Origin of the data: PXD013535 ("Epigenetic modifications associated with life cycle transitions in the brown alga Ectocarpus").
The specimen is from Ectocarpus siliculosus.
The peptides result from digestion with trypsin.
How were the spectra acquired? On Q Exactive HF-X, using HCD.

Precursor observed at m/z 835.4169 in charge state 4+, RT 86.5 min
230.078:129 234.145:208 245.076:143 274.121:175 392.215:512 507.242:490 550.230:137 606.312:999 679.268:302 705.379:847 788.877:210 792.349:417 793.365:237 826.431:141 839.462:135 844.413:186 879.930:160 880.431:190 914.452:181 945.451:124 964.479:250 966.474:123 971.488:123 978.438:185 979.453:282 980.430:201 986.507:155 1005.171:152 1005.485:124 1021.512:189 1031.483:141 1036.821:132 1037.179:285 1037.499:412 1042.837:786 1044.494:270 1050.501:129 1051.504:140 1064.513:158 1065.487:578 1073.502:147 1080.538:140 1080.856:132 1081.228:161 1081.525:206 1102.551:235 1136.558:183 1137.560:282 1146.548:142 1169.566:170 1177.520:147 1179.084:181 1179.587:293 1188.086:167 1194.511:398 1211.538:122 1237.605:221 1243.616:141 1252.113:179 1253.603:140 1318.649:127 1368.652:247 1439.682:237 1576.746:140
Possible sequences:
1. VINDNFGIKEALM[Oxidation]TTVHAMTATQMVVDGTSK - 0.99
Molecular formula: C142H236N38O48S3; Theoretical neutral mass: 3337.6356 Da; Share of listed intensity explained: 51%; Backbone bonds with an ion: 18 of 30; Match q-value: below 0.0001; From protein: Glyceraldehyde-3-phosphate dehydrogenase (GAP, D7FSU9); Residues: 205-235; Organism: Ectocarpus siliculosus; Measured neutral mass: 3337.638 Da; Order taken from the database: N3-D4, N5-F6, G7-K9, E10-V16, G28-T29, S30-K31
Fragment annotation: 606.312 -> y6 | 705.379 -> y7 | 1042.837 -> y29+++ | 392.215 -> y4 | 507.242 -> y5 | 1179.587 -> b22-NH3++ | 1137.560 -> b21++ | 964.479 -> y9 | 1368.652 -> y13 | 1439.682 -> y14 | 1237.605 -> y12 | 788.877 -> y15++ | 234.145 -> y2 | 880.431 -> y17-NH3++ | 1136.558 -> y11 | 1179.084 -> b22-H2O++ | 1252.113 -> b23++ | 1169.566 -> y22++ | 1188.086 -> b22++ | 879.930 -> y17-H2O++ | 1243.616 -> b23-NH3++ | 1051.504 -> b19++ | 1080.538 -> y30+++ | 1576.746 -> y15 | 230.078 -> ND internal | 1318.649 -> y25++ | 966.474 -> y27+++